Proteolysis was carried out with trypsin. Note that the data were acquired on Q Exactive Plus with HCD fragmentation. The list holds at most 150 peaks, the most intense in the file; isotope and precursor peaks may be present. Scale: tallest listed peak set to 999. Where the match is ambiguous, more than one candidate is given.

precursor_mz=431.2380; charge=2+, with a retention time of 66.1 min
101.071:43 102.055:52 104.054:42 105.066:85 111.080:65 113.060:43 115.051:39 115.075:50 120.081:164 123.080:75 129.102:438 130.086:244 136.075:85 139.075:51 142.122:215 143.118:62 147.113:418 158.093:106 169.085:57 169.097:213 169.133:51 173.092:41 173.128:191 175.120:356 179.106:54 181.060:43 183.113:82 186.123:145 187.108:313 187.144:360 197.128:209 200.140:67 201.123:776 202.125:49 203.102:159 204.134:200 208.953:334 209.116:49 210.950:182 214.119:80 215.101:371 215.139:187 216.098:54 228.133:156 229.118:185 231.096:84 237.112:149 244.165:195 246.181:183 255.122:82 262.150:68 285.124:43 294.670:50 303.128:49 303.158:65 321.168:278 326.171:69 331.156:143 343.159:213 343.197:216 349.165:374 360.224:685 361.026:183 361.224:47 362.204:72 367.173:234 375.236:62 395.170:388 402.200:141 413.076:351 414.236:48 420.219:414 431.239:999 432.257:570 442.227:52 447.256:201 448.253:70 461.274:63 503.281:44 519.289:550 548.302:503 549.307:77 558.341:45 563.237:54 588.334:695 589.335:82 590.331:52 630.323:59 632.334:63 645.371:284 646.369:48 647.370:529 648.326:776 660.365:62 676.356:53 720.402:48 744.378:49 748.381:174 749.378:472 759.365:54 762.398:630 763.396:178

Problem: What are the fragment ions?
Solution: y1+ 147.113 | y2+ 246.181 | y3+ 360.224 | y4+ 447.256 | y5+ 548.302 | y6+ 647.370 | y7+ 762.398 | b2+ 215.101 | y1-H2O+ 129.102 | y1-NH3+ 130.086 | y3-NH3+ 343.197 | a2+ 187.108 | p++ 431.239 | TSN internal 303.128 | VTSN internal 402.200 | y3+ isotope 361.224 | y5+ isotope 549.307 | y7+ isotope 763.396

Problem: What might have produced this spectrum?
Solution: VDVTSNVK
Reliability: 99%
Close rivals: none close